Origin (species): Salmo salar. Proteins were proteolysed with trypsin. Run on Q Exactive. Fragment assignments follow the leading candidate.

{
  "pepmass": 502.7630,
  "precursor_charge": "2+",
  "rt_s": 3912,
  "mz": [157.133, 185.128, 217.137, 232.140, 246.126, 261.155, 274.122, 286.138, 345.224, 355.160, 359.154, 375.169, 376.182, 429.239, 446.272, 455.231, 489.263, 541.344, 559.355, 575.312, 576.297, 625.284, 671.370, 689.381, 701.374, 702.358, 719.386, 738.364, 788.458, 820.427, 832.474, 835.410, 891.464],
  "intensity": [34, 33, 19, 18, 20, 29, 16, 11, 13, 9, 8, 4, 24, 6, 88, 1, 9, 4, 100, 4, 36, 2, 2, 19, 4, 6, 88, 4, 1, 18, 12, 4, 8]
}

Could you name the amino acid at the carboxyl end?
Arginine [R].

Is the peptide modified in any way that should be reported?
Yes, carbamidomethylation on C4.

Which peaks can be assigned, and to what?
y2 = 232.140; int. LC(cam)-CO = 246.126; int. LC(cam) = 274.122; b3 = 286.138; y3 = 345.224; int. C(cam)IT = 375.169; y4 = 446.272; y5-H2O = 541.344; y5 = 559.355; y6-H2O = 701.374; y6-NH3 = 702.358; y6 = 719.386; y7 = 832.474

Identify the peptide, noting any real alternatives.
1. GDLC(cam)ITLGR 99%